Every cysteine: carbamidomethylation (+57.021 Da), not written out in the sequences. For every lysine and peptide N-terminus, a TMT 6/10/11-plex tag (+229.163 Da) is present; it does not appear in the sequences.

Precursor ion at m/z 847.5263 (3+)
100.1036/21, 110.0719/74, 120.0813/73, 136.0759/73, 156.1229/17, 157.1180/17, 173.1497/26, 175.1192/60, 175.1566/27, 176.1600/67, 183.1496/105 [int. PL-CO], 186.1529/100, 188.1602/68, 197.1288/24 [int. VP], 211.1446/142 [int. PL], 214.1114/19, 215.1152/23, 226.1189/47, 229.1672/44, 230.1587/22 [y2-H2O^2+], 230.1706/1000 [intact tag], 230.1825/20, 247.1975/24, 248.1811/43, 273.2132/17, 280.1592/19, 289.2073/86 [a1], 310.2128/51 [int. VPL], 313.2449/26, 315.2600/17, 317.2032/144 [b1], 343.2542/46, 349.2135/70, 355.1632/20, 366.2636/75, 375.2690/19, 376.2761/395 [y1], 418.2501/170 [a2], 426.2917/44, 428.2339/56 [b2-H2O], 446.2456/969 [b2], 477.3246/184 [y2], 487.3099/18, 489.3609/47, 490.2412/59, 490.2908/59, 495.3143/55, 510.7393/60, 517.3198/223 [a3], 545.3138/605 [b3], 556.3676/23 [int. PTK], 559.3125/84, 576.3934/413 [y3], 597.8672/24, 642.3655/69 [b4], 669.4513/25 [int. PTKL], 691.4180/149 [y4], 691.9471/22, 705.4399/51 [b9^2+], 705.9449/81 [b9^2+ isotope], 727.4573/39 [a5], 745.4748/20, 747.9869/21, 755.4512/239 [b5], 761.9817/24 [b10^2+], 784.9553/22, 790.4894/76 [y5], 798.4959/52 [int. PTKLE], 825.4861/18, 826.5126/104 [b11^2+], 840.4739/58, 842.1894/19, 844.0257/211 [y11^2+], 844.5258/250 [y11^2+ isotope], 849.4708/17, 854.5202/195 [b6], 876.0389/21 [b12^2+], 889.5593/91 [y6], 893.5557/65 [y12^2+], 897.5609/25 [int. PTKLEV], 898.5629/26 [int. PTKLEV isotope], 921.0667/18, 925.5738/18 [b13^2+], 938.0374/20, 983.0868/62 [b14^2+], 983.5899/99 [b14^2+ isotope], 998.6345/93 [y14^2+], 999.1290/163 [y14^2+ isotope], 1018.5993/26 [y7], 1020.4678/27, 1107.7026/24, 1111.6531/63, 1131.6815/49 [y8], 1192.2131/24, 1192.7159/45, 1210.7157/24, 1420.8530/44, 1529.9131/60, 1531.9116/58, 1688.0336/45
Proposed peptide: SEVPLVPTKLEVVDVTK
Conf.: 99%
Runners-up: nothing close
Elemental formula: C108[13C]12H205N22[15N]3O33
Share of listed intensity explained: 75%
Bonds covered: 14 of 16
Organism: Mus musculus
Peptide ends: one end was not made by the enzyme
Residues whose order the peaks leave open: P7-K9

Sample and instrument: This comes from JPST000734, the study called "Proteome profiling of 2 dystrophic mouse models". Sample origin: Mus musculus. Recorded for this sample: strain: C57BL/6 background; material: tibialis anterior muscle; health: mixed: healthy and Duchenne muscular dystrophy models; time: 80 weeks of age; multiplexed genotypes: wild type, mdx, mdx52 (3 mice each); fraction: IEF fraction 57. The protease used was trypsin. Acquired on Q Exactive with HCD.